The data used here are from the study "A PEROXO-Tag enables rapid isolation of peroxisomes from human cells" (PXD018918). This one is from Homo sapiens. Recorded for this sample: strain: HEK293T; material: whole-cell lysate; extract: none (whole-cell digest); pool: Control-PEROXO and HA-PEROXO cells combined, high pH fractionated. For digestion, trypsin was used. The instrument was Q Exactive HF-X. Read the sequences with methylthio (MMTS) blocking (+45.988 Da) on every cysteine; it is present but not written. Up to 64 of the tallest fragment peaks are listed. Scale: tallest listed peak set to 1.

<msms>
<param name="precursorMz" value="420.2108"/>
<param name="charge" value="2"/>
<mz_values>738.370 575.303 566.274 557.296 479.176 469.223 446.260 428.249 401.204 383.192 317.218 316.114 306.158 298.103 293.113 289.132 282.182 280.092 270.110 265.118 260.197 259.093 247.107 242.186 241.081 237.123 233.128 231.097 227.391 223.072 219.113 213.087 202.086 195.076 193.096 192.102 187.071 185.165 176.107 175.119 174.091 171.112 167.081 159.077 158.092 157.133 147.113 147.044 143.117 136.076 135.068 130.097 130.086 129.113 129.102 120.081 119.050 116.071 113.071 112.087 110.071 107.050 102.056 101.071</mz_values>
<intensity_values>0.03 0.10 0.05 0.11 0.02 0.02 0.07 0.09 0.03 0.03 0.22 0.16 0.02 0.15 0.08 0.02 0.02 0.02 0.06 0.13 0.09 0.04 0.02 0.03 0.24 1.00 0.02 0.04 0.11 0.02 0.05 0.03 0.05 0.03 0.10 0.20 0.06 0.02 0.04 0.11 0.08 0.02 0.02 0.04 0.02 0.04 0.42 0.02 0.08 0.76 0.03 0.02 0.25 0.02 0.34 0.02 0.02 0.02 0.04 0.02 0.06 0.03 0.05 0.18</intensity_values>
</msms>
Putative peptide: TYEEGLK, 99%
PTMs: none
Formula: C37H58N8O14
Theoretical neutral mass: 838.4072 Da
Precursor mass error: -0.2 ppm
Share of listed intensity explained: 73%
Cleavages seen: 6 of 6
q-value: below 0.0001
Organism: Homo sapiens
Precursor neutral mass: 838.407 Da
Order not shown by the fragments: none
Ions assigned:
immonium E: 102.056
y1-H2O: 129.102
y1-NH3: 130.086
immonium Y: 136.076
int(GL-CO): 143.117
y1: 147.113
int(EG-CO): 159.077
int(GL): 171.112
int(EG): 187.071
int(EE-CO): 231.097
a2: 237.123
int(EE-H2O): 241.081
y2-H2O: 242.186
b2-H2O: 247.107
int(EE): 259.093
y2: 260.197
b2: 265.118
int(YE): 293.113
int(EEG-H2O): 298.103
int(EEG): 316.114
y3: 317.218
y4-H2O: 428.249
y4: 446.260
int(YEEG): 479.176
y5-H2O: 557.296
y5: 575.303
y6: 738.370